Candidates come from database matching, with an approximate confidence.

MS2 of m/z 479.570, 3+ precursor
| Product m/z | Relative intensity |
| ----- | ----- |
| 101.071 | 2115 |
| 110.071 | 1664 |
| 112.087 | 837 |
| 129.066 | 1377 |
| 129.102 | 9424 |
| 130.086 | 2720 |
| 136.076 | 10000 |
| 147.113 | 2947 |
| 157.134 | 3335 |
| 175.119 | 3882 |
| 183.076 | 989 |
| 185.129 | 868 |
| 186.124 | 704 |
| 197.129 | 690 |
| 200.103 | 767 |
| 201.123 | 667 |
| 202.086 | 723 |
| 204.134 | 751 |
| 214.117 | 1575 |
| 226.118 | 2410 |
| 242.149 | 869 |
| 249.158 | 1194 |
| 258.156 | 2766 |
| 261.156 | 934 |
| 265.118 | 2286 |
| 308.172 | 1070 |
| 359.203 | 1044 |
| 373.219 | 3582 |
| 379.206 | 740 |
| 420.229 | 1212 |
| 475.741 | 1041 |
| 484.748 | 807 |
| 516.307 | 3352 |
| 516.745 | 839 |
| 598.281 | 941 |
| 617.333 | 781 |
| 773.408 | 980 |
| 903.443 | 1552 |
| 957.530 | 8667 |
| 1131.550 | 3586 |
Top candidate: GAIYEGRPQGM(+15.99)NK (confident, 99%)
Modifications: oxidation on M11 | Theoretical neutral mass: 1435.6878 Da | Share of listed intensity explained: 45% | Bonds covered: 6 of 12 | From protein: Malic enzyme, NAD binding domain protein (BG04_24, A0A0B6ADQ4) | Position in protein: 218-230 | Species: Priestia megaterium | Residues the ladder does not order: G1-A2, G6-M11
Matched peaks: 136.076 immonium Y, 129.102 y1-H2O+, 1131.550 y10-CH4SO+, 147.113 y1+, 130.086 y1-NH3+, 101.071 a2+, 903.443 y8+, 129.066 b2+, 598.281 y10++, 261.156 y2+, 242.149 b3+, 516.745 y9++, 112.087 immonium R-NH3, 484.748 y9-CH4SO++

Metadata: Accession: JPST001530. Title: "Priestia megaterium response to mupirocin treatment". Sample species: Priestia megaterium NBRC 15308 = ATCC 14581. Experimental condition: strain: NBRC 15308 (ATCC 14581). Peptides were produced with trypsin as the protease. Data acquired on Q Exactive.